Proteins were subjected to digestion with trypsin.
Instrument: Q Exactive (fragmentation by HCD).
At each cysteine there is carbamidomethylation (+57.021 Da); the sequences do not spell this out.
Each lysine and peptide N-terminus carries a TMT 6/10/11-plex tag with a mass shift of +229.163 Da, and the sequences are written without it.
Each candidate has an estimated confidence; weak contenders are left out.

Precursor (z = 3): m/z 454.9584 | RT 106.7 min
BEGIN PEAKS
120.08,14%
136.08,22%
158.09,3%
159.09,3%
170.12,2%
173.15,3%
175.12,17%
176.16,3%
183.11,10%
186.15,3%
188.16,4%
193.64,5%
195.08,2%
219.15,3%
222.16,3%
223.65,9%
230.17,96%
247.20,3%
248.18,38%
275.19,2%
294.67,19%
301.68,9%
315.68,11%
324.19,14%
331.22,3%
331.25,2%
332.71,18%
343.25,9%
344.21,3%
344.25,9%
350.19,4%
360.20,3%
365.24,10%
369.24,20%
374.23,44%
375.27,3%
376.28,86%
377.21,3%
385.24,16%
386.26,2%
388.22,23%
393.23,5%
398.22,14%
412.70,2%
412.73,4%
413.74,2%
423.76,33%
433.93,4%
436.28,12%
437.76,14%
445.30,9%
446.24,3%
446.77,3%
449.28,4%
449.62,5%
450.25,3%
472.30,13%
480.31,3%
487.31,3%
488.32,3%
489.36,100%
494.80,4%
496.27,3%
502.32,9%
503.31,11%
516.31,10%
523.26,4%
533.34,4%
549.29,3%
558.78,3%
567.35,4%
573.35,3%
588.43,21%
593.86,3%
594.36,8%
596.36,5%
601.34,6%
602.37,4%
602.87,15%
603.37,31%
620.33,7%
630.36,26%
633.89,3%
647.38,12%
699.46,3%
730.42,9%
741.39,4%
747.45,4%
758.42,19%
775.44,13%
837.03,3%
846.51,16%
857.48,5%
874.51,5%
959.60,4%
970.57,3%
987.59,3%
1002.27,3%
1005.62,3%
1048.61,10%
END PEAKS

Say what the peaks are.
120.08: imm(F)
193.64: b1++
230.17: intact tag
315.68: b3-NH3++
324.19: b3++
376.28: y1
388.22: b4++
437.76: b5++
449.28: precursor-NH3+++
449.62: precursor-NH3+++ iso1
489.36: y2
516.31: b2-NH3
533.34: b2
588.43: y3
630.36: b3-NH3
647.38: b3
699.46: y4-NH3
747.45: a4
758.42: b4-NH3
775.44: b4
846.51: a5
857.48: b5-NH3
874.51: b5
959.60: a6
970.57: b6-NH3
987.59: b6

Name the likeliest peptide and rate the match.
RFNQVLK
Match confidence: very strong, 99%

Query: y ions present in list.
y1, y2 and y3.

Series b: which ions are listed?
b1, b2, b3, b4, b5 and b6.